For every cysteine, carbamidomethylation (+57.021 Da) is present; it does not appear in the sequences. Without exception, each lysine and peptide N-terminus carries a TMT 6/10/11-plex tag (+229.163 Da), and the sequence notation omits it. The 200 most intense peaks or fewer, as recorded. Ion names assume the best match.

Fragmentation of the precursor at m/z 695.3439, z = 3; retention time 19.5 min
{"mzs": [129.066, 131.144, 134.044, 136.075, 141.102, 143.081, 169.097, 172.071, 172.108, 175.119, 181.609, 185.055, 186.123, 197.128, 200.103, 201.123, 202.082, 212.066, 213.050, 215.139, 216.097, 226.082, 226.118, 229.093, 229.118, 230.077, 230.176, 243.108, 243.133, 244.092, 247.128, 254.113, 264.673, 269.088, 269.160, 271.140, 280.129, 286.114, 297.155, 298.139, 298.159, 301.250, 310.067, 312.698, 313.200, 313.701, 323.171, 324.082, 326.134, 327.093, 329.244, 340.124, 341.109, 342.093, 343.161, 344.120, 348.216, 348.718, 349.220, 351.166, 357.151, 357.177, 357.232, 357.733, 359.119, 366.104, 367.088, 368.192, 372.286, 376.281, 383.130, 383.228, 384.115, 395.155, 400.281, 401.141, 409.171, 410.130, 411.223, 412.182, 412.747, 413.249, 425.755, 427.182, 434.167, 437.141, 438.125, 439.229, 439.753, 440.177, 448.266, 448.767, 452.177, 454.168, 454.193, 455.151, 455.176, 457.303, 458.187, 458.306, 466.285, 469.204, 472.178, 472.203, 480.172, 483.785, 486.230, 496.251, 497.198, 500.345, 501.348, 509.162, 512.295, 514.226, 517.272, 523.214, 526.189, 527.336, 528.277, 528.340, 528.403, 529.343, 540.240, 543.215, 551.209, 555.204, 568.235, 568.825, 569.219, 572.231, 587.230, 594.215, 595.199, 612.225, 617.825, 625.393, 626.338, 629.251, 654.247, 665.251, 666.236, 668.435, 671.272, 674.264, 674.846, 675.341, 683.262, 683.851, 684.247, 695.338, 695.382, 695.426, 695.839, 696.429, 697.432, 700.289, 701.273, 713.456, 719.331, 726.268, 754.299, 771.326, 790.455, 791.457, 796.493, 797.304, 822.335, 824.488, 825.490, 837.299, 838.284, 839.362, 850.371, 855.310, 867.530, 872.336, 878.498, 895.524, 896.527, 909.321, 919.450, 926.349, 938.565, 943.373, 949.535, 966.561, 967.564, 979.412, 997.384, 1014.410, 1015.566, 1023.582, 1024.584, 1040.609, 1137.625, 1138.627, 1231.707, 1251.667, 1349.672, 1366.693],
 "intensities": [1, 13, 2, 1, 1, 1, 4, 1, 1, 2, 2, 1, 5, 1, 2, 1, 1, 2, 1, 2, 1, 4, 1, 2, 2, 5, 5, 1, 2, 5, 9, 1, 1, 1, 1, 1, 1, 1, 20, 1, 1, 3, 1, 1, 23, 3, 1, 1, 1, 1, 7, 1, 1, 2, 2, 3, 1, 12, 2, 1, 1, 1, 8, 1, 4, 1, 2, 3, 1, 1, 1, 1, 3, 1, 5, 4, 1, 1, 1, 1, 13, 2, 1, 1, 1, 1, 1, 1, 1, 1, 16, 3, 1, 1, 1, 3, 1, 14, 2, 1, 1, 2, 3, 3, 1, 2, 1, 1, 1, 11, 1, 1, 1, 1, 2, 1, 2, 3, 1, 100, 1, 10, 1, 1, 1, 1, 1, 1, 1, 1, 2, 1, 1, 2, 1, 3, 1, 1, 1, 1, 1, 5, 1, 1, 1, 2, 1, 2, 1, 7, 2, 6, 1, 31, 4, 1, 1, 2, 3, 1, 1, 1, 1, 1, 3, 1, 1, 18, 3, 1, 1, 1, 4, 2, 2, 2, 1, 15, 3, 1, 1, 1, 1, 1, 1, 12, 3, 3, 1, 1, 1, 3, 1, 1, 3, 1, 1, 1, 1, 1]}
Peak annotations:
528.340: b4
297.155: int PAQ
824.488: b7
895.524: b8
457.303: b3
131.144: tag reporter
966.561: b9
500.345: a4
529.343: b4 13C
247.128: y2
329.244: b1
400.281: b2
244.092: int NE
230.077: int ND
401.141: int GNND
359.119: int DNE
169.097: int AP
226.082: int NE-H2O
825.490: b7 13C
796.493: a7
1023.582: b10
896.527: b8 13C
368.192: int APAQ
472.203: y4-H2O
301.250: a1
625.393: b5
344.120: int NND
967.564: b9 13C
1137.625: b11
343.161: int NDL
200.103: int AQ
229.118: y2-H2O
215.139: int EL-CO
243.133: int EL
134.044: y1
229.093: int NN
587.230: y5-H2O
867.530: a8
458.187: int NDLD
141.102: int AP-CO
1366.693: b13
172.071: int GN
216.097: int NE-CO
439.229: int PAQAA
501.348: a4 13C
949.535: b9-NH3
243.108: int AGN
298.159: int PAQ 13C
341.109: int DNE-H2O
172.108: int AQ-CO
357.177: int NEL
878.498: b8-NH3
458.306: b3 13C
357.151: int AGNN
1251.667: b12
938.565: a9
143.081: int AA
372.286: a2
202.082: int ND-CO
271.140: int AQA
496.251: int PAQAAG
286.114: int GNN
226.118: int GAP
1349.672: b13-NH3
1024.584: b10 13C
1138.627: b11 13C
129.066: int AG
Top hit: VAGAPAQAAGNNDLDNELD (secure)
Modified residues: only the fixed ones
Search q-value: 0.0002
Protein: PTS system mannose-specific EIIC component (manY, P69803)
Neutral mass: 2083.010 Da
Order not fixed by the main ion series: A6-Q7, L14-E17

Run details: The sample was obtained from Escherichia coli. Sample details: strain: DH5-alpha; material: cell lysate digest; medium: LB broth. The peptides come from proteins digested with trypsin. Peptides were fragmented with HCD and the spectra were recorded on Orbitrap Fusion.